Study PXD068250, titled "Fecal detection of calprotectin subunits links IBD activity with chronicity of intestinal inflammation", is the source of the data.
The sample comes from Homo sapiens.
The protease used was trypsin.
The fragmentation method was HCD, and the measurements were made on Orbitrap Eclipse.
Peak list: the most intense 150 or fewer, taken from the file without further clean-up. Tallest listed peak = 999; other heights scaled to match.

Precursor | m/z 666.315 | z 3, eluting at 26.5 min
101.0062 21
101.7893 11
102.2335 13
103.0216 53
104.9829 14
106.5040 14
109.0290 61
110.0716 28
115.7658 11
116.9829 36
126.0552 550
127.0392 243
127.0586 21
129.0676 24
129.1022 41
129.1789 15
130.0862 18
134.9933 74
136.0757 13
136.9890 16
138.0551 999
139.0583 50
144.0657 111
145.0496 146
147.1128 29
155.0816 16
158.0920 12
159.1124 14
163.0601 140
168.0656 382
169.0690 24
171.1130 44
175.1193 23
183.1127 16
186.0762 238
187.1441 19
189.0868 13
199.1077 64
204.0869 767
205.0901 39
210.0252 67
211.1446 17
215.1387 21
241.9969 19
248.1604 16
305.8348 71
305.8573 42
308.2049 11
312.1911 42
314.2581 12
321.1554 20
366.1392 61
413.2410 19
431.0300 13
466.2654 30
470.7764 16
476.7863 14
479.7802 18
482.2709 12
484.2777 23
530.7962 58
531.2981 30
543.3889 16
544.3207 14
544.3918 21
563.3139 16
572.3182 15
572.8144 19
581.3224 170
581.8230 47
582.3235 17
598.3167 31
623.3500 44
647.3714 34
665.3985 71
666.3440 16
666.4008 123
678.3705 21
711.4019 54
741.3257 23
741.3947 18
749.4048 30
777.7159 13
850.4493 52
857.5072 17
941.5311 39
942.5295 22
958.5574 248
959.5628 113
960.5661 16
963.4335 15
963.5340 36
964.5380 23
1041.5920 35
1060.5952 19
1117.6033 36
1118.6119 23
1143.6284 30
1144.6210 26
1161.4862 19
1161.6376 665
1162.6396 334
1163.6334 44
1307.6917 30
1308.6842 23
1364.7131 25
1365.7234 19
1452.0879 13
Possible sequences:
1. TPLTAN(HexNAc2Hex3Fuc1)ITK | 90%
Theoretical neutral mass: 1995.9246 Da
Bond coverage: 8 of 8
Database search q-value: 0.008
Observed mass: 1995.923 Da
Order not fixed by the main ion series: none
Identified fragments: 129.1022 -> y1-18; 130.0862 -> y1-17; 138.0551 -> HexNAc fragment oxonium; 139.0583 -> HexNAc fragment oxonium iso1; 144.0657 -> HexNAc fragment oxonium; 147.1128 -> y1; 168.0656 -> HexNAc-2H2O oxonium; 169.0690 -> HexNAc-2H2O oxonium iso1; 171.1130 -> a2; 186.0762 -> HexNAc-H2O oxonium; 187.1441 -> int. LT-28; 199.1077 -> b2; 204.0869 -> HexNAc oxonium; 205.0901 -> HexNAc oxonium iso1; 211.1446 -> int. PL; 215.1387 -> int. LT; 248.1604 -> y2; 312.1911 -> b3; 366.1392 -> HexHexNAc oxonium; 413.2410 -> b4; 466.2654 -> b5-18; 479.7802 -> Y0^2; 484.2777 -> b5; 581.3224 -> Y1^2; 581.8230 -> Y1^2 iso1; 582.3235 -> Y1^2 iso2; 598.3167 -> b6; 647.3714 -> y6; 711.4019 -> b7; 857.5072 -> y8; 958.5574 -> Y0; 959.5628 -> Y0 iso1; 960.5661 -> Y0 iso2; 1161.6376 -> Y1; 1162.6396 -> Y1 iso1; 1163.6334 -> Y1 iso2; 1307.6917 -> Y1+Fuc; 1308.6842 -> Y1+Fuc iso1; 1364.7131 -> Y2; 1365.7234 -> Y2 iso1